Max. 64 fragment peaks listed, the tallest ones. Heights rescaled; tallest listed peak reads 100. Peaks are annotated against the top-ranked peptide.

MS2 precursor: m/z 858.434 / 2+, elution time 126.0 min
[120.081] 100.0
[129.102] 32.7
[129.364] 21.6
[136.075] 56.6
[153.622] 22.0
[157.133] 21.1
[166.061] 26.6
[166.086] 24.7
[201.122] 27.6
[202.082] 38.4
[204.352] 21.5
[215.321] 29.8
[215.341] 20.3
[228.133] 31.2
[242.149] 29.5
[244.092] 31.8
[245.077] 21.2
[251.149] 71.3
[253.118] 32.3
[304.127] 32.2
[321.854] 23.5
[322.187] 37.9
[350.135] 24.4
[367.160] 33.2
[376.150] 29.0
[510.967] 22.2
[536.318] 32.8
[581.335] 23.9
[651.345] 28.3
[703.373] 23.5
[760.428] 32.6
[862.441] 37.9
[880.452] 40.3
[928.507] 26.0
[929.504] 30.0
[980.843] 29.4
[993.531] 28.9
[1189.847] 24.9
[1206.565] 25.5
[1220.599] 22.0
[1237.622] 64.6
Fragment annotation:
| m/z | ion |
|---|---|
| 166.09 | y1 |
| 253.12 | y2 |
| 367.16 | y3 |
| 251.15 | b2 |
| 322.19 | b3 |
| 536.32 | b5 |
| 651.35 | b6 |
| 880.45 | b8 |
| 993.53 | b9 |
| 350.14 | y3-NH3 |
| 862.44 | b8-H2O |
| 120.08 | Imm-F |
Top hit: IHATLDQTLQDLNSF (confidence 0.99)
Molecular formula: C75H118N20O26
Monoisotopic mass: 1714.8526 Da
Bonds covered: 9 of 14
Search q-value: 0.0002
Protein's organism: Sparus aurata

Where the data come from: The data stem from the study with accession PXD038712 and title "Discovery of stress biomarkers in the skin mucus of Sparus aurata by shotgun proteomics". Species of origin: Sparus aurata. Sample conditions: material: skin mucus; treatment: hypoxia. Proteins were proteolysed with trypsin. These spectra were measured on Q Exactive.